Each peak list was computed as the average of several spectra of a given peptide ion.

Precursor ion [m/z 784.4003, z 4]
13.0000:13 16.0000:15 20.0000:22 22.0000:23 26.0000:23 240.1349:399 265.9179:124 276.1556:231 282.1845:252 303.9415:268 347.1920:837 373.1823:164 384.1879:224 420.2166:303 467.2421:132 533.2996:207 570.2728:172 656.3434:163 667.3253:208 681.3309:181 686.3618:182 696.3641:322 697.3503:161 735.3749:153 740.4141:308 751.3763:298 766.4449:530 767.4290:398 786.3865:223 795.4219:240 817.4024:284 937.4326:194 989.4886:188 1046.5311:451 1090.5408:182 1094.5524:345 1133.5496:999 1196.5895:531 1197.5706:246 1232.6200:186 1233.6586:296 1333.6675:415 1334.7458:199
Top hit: EKDGWFSKEPALLSGGVTVSGGHVYIGSEK [0.90]
Elemental formula: C141H216N36O45
Matched intensity: 48%
Cleavages seen: 12 of 29
Peaks accounted for:
- y2 +EK, 276.1556
- y4 +GS, 420.2166
- y5 +I, 533.2996
- y6 +Y, 696.3641
- y7 +V, 795.4219
- y9 +GH, 989.4886
- y10 +G, 1046.5311
- y11 +S, 1133.5496
- y12 +V, 1232.6200
- y13 +T, 1333.6675
- y13^2, 667.3253
- y17^2, 817.4024
- b3 +EKD, 373.1823
- b13^2, 751.3763
- b2-H2O, 240.1349
- b14-NH3^2, 786.3865
- int PAL, 282.1845

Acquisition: Organism: Escherichia coli. Fragment ions were generated by HCD.